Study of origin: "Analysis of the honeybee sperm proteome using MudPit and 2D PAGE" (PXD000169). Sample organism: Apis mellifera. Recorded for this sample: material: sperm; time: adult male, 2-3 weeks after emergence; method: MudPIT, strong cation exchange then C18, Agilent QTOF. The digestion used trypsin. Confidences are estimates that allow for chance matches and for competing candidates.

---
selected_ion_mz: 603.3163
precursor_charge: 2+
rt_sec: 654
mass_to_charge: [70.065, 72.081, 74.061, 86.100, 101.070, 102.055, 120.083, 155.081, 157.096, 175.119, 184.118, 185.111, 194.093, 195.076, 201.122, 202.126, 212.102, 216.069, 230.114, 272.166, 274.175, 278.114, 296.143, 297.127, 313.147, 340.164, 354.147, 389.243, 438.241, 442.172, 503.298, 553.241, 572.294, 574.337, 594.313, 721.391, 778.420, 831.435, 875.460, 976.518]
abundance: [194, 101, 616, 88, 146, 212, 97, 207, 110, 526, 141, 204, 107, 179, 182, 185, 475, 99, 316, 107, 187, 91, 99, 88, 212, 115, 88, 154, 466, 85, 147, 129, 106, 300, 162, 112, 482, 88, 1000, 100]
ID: QTTPGFANTLR, confident, 99%
PTMs: none
Molecular formula: C52H84N16O17
Theoretical neutral mass: 1204.6200 Da
Error: -1.6 ppm
Matched intensity: 69%
Bond coverage: 8 of 10
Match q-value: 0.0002
From protein: Phosphate carrier protein, mitochondrial (PiC, A0A7M7R8K0)
Residues: 184-194
Organism: Apis mellifera
Specificity: one end was not made by the enzyme
Fragment annotation:
875.460,y8+
74.061,imm. T
175.119,y1+
778.420,y7+
212.102,b2-H2O+
438.241,y8++
230.114,b2+
574.337,y5+
313.147,b3-H2O+
155.081,internal PG
70.065,imm. P
202.126,a2+
594.313,precursor-H2O++
389.243,y3+
503.298,y4+
101.070,a1+
721.391,y6+
976.518,y9+
120.083,imm. F